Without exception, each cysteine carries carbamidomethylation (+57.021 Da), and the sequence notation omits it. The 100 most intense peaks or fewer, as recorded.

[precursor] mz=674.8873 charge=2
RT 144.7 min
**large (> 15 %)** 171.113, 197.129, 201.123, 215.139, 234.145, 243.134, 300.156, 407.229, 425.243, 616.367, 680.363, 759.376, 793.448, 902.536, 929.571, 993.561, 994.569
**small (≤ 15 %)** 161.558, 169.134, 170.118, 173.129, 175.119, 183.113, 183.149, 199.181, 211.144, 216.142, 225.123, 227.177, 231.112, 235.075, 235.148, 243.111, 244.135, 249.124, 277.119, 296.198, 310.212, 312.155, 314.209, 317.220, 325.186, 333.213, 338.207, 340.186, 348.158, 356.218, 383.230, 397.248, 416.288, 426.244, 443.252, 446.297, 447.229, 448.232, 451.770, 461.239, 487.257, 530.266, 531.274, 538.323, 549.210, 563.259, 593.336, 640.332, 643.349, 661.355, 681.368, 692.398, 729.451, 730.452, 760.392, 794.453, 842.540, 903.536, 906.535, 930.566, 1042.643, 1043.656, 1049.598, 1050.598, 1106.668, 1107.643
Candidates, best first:
- EIISLISM[Oxidation]LVSK (90%)
Modified residues: oxidation on M8
Theoretical neutral mass: 1347.7683 Da
Error: -6.1 ppm
Cleavages seen: 9 of 11
Neutral mass: 1347.760 Da
Residues whose order the peaks leave open: E1-I2, S11-K12
Fragment ions: 173.13 -> int(IS-CO), 183.11 -> int(IS-H2O), 199.18 -> int(II-CO), 201.12 -> int(IS), 215.14 -> a2, 216.14 -> a2 isotope, 225.12 -> b2-H2O, 227.18 -> int(II), 234.15 -> y2, 235.08 -> int(SM[Oxidation]), 235.15 -> y2 isotope, 243.13 -> b2, 244.14 -> b2 isotope, 296.20 -> int(IIS-H2O), 314.21 -> int(IIS), 333.21 -> y3, 338.21 -> b3-H2O, 348.16 -> int(ISM[Oxidation]), 356.22 -> b3, 425.24 -> b4-H2O, 426.24 -> b4-H2O isotope, 443.25 -> b4, 446.30 -> y4, 447.23 -> int(SM[Oxidation]LV), 538.32 -> b5-H2O, 593.34 -> y5, 616.37 -> y6-CH4SO, 680.36 -> y6, 681.37 -> y6 isotope, 729.45 -> y7-CH4SO, 730.45 -> y7-CH4SO isotope, 793.45 -> y7, 794.45 -> y7 isotope, 842.54 -> y8-CH4SO, 906.54 -> y8, 929.57 -> y9-CH4SO, 930.57 -> y9-CH4SO isotope, 993.56 -> y9, 994.57 -> y9 isotope

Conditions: The sample: organism: Thalassiosira pseudonana; strain: CCMP1335; material: whole cells; treatment: cobalt added (no zinc); time: log phase; medium: EDTA-buffered trace metal seawater medium. enzyme=trypsin. MS used: Q Exactive.